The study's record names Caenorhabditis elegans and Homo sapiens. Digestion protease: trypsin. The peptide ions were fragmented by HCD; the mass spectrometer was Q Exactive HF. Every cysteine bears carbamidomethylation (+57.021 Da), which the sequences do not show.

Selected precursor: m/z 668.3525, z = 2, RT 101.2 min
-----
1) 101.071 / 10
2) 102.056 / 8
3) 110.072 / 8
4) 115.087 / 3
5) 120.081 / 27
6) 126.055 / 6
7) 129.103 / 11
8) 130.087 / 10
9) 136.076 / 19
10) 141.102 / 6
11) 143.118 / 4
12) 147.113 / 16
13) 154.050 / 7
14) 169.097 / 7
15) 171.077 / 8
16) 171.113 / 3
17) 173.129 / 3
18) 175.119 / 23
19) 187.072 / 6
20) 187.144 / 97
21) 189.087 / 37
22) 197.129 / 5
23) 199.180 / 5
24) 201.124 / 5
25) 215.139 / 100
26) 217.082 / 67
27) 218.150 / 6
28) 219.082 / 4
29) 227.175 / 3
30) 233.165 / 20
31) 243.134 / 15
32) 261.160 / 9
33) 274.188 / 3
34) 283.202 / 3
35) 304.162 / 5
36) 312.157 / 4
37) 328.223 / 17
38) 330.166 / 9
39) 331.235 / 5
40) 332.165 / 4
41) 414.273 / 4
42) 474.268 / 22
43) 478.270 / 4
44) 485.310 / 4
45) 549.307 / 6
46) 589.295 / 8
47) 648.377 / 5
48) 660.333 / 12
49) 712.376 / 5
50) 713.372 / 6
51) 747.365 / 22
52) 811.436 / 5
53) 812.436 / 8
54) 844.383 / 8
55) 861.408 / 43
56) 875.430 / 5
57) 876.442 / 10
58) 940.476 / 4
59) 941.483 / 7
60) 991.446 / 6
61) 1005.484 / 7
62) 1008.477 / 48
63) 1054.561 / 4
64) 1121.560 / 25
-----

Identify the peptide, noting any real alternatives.
TLLFNSADAVER
ID confidence: confident, 99%
Runners-up: none found

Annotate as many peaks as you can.
175.119 y1 +R; 304.162 y2 +E; 474.268 y4 +AV; 589.295 y5 +D; 660.333 y6 +A; 747.365 y7 +S; 861.408 y8 +N; 1008.477 y9 +F; 1121.560 y10 +L; 215.139 b2 +TL; 328.223 b3 +L; 844.383 y8-NH3; 991.446 y9-NH3; 197.129 b2-H2O; 187.144 a2; 143.118 internal-AV-CO; 171.113 internal-AV; 187.072 internal-AD; 199.180 internal-LL-CO; 227.175 internal-LL; 233.165 internal-LF-CO; 261.160 internal-LF; 102.056 Imm-E; 120.081 Imm-F
Likely interfering peptide: SEIEYYAM[Oxidation]LAK (2+, m/z 667.32): 147.113 y1; 217.082 b2; 218.150 y2; 330.166 b3; 331.235 y3; 478.270 y4; 549.307 y5; 712.376 y6; 875.430 y7